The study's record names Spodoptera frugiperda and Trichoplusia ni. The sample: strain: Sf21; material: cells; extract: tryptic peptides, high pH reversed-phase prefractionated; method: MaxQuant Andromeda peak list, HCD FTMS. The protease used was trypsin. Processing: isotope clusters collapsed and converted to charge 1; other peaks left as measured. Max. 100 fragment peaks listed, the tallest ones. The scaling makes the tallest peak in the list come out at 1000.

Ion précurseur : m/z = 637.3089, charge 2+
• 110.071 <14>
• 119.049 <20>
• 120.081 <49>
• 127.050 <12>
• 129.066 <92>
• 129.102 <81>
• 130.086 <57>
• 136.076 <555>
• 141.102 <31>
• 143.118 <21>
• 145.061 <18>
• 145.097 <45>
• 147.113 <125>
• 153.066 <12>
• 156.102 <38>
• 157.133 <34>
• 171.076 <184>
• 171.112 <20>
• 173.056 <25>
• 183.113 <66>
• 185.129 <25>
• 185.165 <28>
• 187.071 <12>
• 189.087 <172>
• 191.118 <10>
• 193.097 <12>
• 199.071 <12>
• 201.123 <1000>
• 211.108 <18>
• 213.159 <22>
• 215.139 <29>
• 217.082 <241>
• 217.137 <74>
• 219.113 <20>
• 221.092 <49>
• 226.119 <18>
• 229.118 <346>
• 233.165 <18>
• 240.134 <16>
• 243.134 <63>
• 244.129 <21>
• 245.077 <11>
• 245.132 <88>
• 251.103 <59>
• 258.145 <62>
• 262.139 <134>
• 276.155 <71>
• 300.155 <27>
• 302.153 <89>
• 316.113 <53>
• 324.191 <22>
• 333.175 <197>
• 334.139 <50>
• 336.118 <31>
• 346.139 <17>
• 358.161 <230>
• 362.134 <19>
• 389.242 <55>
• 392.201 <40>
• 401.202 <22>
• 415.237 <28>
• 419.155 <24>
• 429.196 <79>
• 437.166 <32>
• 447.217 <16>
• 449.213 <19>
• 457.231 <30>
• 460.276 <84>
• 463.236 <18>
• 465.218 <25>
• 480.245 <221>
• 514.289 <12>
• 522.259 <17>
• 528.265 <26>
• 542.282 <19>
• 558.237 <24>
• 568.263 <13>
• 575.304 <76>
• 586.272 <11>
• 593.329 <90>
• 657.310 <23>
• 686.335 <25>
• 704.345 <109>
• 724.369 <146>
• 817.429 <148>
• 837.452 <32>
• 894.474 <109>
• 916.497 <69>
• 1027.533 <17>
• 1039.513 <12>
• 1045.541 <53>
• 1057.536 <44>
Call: TDYGIMIFADK (99%)
Molecular formula: C58H88N12O18S
Monoisotopic mass: 1272.6060 Da
Precursor error: -2.2 ppm
Observed mass: 1272.603 Da
Matched peaks: 120.081 is imm. F; 129.102 is y1-H2O+; 130.086 is y1-NH3+; 136.076 is imm. Y; 147.113 is y1+; 189.087 is a2+; 199.071 is b2-H2O+; 217.082 is b2+; 244.129 is y2-H2O+; 262.139 is y2+; 302.153 is internal-GIM; 333.175 is y3+; 334.139 is internal-FAD; 336.118 is internal-DYG; 362.134 is b3-H2O+; 392.201 is internal-MIF; 415.237 is internal-GIMI; 419.155 is b4-H2O+; 437.166 is b4+; 463.236 is internal-MIFA; 465.218 is internal-YGIM; 480.245 is y4+; 593.329 is y5+; 724.369 is y6+; 837.452 is y7+; 894.474 is y8+; 1057.536 is y9+